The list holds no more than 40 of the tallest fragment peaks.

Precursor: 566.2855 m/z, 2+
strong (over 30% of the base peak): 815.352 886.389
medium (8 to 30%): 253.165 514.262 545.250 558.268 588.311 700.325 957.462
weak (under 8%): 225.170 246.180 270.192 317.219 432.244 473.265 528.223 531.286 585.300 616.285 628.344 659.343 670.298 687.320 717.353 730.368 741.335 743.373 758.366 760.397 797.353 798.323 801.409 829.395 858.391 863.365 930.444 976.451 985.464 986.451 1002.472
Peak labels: 246.180 = y2, 253.165 = b2-NH3, 270.192 = b2, 317.219 = y3, 432.244 = y4, 514.262 = b4, 585.300 = b5, 700.325 = b6, 798.323 = b7-NH3, 815.352 = b7, 858.391 = a8, 886.389 = b8, 957.462 = a9, 985.464 = b9
Rank 1: LREDADDAVK, confident
Error: -0.3 ppm
Share of listed intensity explained: 64%
Bond coverage: 7 of 9
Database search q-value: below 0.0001
Organism: Leishmania mexicana
Measured neutral mass: 1130.556 Da
Residues whose order the peaks leave open: L1-R2, E3-D4

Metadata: Species: Leishmania mexicana MHOM/GT/2001/U1103. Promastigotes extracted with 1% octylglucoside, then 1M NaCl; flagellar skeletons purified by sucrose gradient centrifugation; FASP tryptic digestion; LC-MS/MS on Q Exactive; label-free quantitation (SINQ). The sample: strain: MHOM/GT/2001/U1103 Cas9 T7; material: flagellar skeletons (axonemes) of promastigotes; genotype: parental (Cas9 T7); extract: detergent- and salt-insoluble flagellar skeleton fraction. Digestion was done with trypsin. Precursors were fragmented using HCD; instrument: Q Exactive.